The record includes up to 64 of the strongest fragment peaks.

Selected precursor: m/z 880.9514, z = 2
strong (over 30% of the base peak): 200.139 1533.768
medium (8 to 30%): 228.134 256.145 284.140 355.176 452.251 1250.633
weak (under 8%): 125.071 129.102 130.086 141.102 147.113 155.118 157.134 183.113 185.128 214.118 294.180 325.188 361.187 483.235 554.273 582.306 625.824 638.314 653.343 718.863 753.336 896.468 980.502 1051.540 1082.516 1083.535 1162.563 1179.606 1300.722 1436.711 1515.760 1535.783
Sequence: NIPWAQAVKDADGTFK
Probability correct: 0.99
Calculated monoisotopic mass: 1759.8893 Da | Cleavages seen: 11 of 15 | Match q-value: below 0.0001 | Source protein: Sulfurtransferase (NVIE_000340, A0A060HM05) | Organism: Nitrososphaera viennensis | Order not fixed by the main ion series: N1-I2, V8-K9, A11-D12, G13-T14
Peak labels: y1+ 147.113; y2+ 294.180; y4+ 452.251; y6+ 638.314; y7+ 753.336; y9+ 980.502; y10+ 1051.540; y11+ 1179.606; y12+ 1250.633; y12++ 625.824; y13+ 1436.711; y13++ 718.863; y14+ 1533.768; b2+ 228.134; b3+ 325.188; b5+ 582.306; y1-H2O+ 129.102; y1-NH3+ 130.086; y11-NH3+ 1162.563; y14-H2O+ 1515.760; a2+ 200.139; internal PW-CO 256.145; internal PW 284.140; internal PWA 355.176; internal PWAQ 483.235; internal PWAQA 554.273; internal PWAQAV 653.343

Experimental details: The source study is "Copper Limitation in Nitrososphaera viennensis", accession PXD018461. The origin of the sample is Nitrososphaera viennensis EN76. Digest: trypsin. Instrument = Q Exactive Plus. Charge deconvolution was applied to those fragments whose charge was readable.